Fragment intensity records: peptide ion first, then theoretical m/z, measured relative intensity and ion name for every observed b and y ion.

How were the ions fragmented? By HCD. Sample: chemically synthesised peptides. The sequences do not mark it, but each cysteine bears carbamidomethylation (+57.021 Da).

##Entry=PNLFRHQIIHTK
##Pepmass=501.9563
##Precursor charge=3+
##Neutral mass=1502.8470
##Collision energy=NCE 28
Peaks
147.11 : 10 = y1
212.10 : 28 = b2
248.16 : 15 = y2
325.19 : 8 = b3
383.21 : 5 = b6++
385.22 : 8 = y3
447.24 : 13 = b7++
498.30 : 8 = y4
503.78 : 13 = b8++
516.81 : 8 = y8++
560.32 : 8 = b9++
590.34 : 36 = y9++
611.39 : 5 = y5
628.85 : 15 = b10++
646.88 : 56 = y10++
679.38 : 10 = b11++
703.90 : 100 = y11++
765.42 : 5 = b6
1119.64 : 5 = b9
//

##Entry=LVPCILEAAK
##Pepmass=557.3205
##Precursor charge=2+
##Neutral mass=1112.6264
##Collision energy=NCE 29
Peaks
147.11 : 2 = y1
213.16 : 7 = b2
289.19 : 2 = y3
418.23 : 1 = y4
451.24 : 100 = y8++
531.31 : 3 = y5
644.40 : 7 = y6
804.43 : 6 = y7
901.48 : 31 = y8
//

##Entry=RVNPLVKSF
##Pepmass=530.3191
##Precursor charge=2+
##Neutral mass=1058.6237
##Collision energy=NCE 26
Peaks
166.09 : 5 = y1
253.12 : 29 = y2
290.68 : 6 = b5++
340.22 : 4 = b6++
370.22 : 9 = b3
381.21 : 31 = y3
404.26 : 4 = b7++
447.78 : 64 = b8++
480.28 : 6 = y4
580.36 : 26 = b5
679.42 : 100 = b6
690.42 : 3 = y6
807.52 : 34 = b7
//

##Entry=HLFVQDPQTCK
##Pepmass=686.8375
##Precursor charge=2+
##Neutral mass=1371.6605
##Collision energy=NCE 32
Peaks
147.11 : 5 = y1
251.15 : 97 = b2
307.14 : 17 = y2
398.22 : 18 = b3
408.19 : 21 = y3
497.29 : 10 = b4
533.77 : 1 = b9++
536.25 : 2 = y4
625.35 : 6 = b5
633.30 : 100 = y5
740.37 : 28 = b6
748.33 : 10 = y6
876.39 : 9 = y7
965.48 : 3 = b8
975.46 : 12 = y8
1066.53 : 1 = b9
1122.52 : 41 = y9
1235.61 : 9 = y10
//